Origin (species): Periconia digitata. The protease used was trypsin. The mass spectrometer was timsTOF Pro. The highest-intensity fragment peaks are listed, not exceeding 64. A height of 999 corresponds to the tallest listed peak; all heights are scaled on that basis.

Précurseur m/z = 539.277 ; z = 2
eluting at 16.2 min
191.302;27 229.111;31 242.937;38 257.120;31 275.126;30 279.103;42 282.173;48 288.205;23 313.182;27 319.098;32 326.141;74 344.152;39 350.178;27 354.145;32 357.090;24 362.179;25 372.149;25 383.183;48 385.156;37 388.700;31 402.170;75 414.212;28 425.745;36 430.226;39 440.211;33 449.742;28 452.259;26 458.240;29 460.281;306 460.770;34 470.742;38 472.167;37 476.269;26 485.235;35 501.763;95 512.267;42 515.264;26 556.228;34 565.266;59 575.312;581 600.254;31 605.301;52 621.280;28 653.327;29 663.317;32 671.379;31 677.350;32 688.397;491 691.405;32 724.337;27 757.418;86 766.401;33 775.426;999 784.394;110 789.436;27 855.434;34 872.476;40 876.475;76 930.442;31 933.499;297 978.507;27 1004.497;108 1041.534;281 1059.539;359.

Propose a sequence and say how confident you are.
1. GSGTSLDATLR [99%]

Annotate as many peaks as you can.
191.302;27 [none] 229.111;31 [none] 242.937;38 [none] 257.120;31 [none] 275.126;30 [none] 279.103;42 [none] 282.173;48 [none] 288.205;23 [y2] 313.182;27 [none] 319.098;32 [none] 326.141;74 [none] 344.152;39 [none] 350.178;27 [none] 354.145;32 [none] 357.090;24 [none] 362.179;25 [none] 372.149;25 [b5-H2O] 383.183;48 [none] 385.156;37 [none] 388.700;31 [none] 402.170;75 [none] 414.212;28 [none] 425.745;36 [none] 430.226;39 [y8-NH3++] 440.211;33 [none] 449.742;28 [none] 452.259;26 [none] 458.240;29 [y9-H2O++] 460.281;306 [y4] 460.770;34 [none] 470.742;38 [none] 472.167;37 [none] 476.269;26 [none] 485.235;35 [b6-H2O] 501.763;95 [y10-H2O++] 512.267;42 [none] 515.264;26 [none] 556.228;34 [none] 565.266;59 [none] 575.312;581 [y5] 600.254;31 [b7-H2O] 605.301;52 [none] 621.280;28 [none] 653.327;29 [none] 663.317;32 [none] 671.379;31 [y6-NH3] 677.350;32 [none] 688.397;491 [y6] 691.405;32 [none] 724.337;27 [none] 757.418;86 [y7-H2O] 766.401;33 [none] 775.426;999 [y7] 784.394;110 [none] 789.436;27 [none] 855.434;34 [none] 872.476;40 [none] 876.475;76 [y8] 930.442;31 [none] 933.499;297 [y9] 978.507;27 [none] 1004.497;108 [none] 1041.534;281 [none] 1059.539;359 [none].